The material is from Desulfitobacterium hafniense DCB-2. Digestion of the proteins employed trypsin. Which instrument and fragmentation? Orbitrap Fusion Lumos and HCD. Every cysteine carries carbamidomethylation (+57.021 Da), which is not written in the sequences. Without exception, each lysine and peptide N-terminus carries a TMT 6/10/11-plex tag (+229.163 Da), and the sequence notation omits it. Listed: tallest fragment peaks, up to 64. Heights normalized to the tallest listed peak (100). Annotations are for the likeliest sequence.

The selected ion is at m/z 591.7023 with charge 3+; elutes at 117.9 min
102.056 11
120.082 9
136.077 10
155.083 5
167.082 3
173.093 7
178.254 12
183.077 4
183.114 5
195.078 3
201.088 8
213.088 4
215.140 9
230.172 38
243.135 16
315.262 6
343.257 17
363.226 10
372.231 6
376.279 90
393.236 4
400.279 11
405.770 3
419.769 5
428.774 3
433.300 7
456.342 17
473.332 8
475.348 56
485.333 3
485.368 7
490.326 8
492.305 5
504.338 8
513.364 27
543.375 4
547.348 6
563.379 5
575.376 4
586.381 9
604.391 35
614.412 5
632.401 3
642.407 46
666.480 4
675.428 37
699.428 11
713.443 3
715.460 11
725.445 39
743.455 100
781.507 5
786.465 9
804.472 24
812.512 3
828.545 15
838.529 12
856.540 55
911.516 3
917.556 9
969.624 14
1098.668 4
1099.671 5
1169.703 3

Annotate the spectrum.
376.28 [y1] | 475.35 [y2] | 604.39 [y3] | 675.43 [y4] | 804.47 [y5] | 917.56 [y6] | 343.26 [b1] | 400.28 [b2] | 513.36 [b3] | 642.41 [b4] | 743.46 [b5] | 856.54 [b6] | 969.62 [b7] | 1098.67 [b8] | 1169.70 [b9] | 586.38 [y3-H2O] | 786.47 [y5-H2O] | 725.45 [b5-H2O] | 838.53 [b6-H2O] | 315.26 [a1] | 485.37 [a3] | 614.41 [a4] | 715.46 [a5] | 828.55 [a6] | 173.09 [internal EA-CO] | 183.08 [internal EA-H2O] | 201.09 [internal EA] | 215.14 [internal TI] | 243.14 [internal IE] | 102.06 [E immonium] | 230.17 [tag ion] | 1099.67 [b8+i]

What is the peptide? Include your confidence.
LGIETILEAEVK - 0.99

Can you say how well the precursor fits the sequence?
The theoretical value, m/z 591.6973, yields a relative error of +8.4 ppm.

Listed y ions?
y1, y2, y3, y4, y5 and y6.

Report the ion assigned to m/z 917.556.
At m/z 917.556: y6, corresponding to the last 6 residues (LEAEVK), charge 1+.

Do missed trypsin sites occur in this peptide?
No site was missed.